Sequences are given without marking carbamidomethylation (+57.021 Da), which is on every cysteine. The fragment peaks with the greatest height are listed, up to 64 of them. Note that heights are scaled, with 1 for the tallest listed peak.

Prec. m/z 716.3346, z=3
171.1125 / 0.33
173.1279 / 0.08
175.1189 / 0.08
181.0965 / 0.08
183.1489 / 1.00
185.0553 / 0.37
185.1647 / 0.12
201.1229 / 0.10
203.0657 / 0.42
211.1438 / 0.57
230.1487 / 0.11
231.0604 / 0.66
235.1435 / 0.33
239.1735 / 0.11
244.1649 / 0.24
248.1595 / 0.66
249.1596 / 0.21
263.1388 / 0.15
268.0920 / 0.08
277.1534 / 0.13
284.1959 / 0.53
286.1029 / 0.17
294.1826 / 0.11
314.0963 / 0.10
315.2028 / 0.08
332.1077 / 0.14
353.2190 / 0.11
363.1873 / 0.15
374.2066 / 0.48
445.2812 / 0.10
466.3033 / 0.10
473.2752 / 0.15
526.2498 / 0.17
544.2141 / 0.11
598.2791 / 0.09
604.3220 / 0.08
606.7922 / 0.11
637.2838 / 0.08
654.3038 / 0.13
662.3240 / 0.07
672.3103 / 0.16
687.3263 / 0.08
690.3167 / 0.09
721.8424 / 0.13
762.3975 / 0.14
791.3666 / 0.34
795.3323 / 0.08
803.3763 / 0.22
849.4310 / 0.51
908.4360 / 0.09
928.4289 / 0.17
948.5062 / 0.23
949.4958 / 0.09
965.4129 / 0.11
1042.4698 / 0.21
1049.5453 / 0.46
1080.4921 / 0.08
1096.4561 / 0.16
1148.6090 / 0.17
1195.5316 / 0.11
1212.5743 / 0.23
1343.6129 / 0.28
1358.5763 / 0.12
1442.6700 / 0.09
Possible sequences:
* DDTPIYVMGINHHQYDTK, probability 99%
Modifications: none | Calculated monoisotopic mass: 2145.9790 Da | Matched intensity: 41% | Cleavages seen: 13 of 17 | Source protein: Glyceraldehyde-3-phosphate dehydrogenase (PF3D7_1462800, Q8IKK7) | Position in protein: 127-144 | Protein's organism: Plasmodium falciparum | Measured neutral mass: 2145.982 Da
Annotated peaks: {"y2": 248.1595, "y3": 363.1873, "y4": 526.2498, "y5": 654.3038, "y6": 791.3666, "y7": 928.4289, "y8": 1042.4698, "y10": 1212.5743, "y10++": 606.7922, "y11": 1343.6129, "y11++": 672.3103, "y12": 1442.6700, "y12++": 721.8424, "y13++": 803.3763, "y15++": 908.4360, "b2": 231.0604, "b3": 332.1077, "y2-H2O": 230.1487, "y5-NH3": 637.2838, "y10-NH3++": 598.2791, "b3-H2O": 314.0963, "a2": 203.0657, "int. PIY": 374.2066, "int. PIYV": 473.2752, "int. HQYD": 544.2141}

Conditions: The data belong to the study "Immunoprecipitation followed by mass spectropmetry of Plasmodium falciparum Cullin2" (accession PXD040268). Taxon: Plasmodium falciparum 3D7. The peptides come from proteins digested with trypsin. Precursors were fragmented using HCD; instrument: Q Exactive HF.